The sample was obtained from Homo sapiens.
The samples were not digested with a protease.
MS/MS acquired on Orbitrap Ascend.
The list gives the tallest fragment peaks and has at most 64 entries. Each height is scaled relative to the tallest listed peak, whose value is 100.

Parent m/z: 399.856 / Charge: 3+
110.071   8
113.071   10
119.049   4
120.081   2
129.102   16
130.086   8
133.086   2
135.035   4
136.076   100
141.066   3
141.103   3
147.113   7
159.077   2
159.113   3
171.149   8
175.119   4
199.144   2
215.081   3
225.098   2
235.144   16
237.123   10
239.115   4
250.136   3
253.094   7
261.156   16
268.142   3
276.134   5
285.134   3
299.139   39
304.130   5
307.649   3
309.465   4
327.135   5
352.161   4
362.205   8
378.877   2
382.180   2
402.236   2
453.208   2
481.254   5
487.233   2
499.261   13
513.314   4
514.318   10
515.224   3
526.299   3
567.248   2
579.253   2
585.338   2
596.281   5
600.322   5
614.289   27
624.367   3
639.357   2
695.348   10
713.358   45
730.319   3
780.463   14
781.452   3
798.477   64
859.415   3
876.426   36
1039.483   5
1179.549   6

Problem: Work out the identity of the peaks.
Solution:
  147.113 y(1) +K
  261.156 y(2) +N
  362.205 y(3) +T
  499.261 y(4) +H
  250.136 y(4)^2
  614.289 y(5) +D
  307.649 y(5)^2
  713.358 y(6) +V
  876.426 y(7) +Y
  1039.483 y(8) +Y
  159.077 b(2) +GT
  129.102 y(1)-H2O
  130.086 y(1)-NH3
  481.254 y(4)-H2O
  596.281 y(5)-H2O
  299.139 y(5)-NH3^2
  695.348 y(6)-H2O
  141.066 b(2)-H2O
  304.130 b(3)-H2O
  225.098 internal-DH-CO
  239.115 internal-HT
  253.094 internal-DH
  327.135 internal-YY
  352.161 internal-VDH
  453.208 internal-VDHT
  515.224 internal-YVDH
  110.071 imm. H
  136.076 imm. Y

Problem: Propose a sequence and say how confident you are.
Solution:
1) GTYYVDHTNK, probability 0.99

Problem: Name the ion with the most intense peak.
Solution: The annotation at m/z 136.076 is imm. Y, which stands for the immonium ion of tyrosine.

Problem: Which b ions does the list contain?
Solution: b2.

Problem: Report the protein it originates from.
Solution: Protein salvador homolog 1 (SAV1, Q9H4B6), residues 249 to 258.

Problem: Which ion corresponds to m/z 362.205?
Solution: What appears at m/z 362.205 is y(3), namely the last 3 residues (TNK), charge 1+.